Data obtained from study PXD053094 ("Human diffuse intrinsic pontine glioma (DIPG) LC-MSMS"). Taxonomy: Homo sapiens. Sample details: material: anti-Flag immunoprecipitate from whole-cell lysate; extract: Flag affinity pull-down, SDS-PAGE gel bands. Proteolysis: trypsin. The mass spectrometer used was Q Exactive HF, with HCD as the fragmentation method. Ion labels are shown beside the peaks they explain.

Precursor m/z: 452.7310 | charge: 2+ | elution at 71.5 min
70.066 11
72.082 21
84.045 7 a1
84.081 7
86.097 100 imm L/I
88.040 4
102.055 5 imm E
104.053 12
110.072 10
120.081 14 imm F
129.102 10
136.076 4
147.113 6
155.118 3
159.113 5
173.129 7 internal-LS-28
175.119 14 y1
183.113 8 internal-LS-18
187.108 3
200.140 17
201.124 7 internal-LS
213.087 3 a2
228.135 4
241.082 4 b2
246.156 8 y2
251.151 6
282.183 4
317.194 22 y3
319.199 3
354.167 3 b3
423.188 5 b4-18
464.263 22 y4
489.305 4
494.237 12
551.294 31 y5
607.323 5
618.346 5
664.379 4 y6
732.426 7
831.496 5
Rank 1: (-17.03)-QELSFAAR
Match probability: 99%
Runners-up: none close
Elemental formula: C40H61N11O13
Theoretical neutral mass: 903.4450 Da
Mass error: +2.7 ppm
From protein: Fatty acid synthase (FASN, P49327)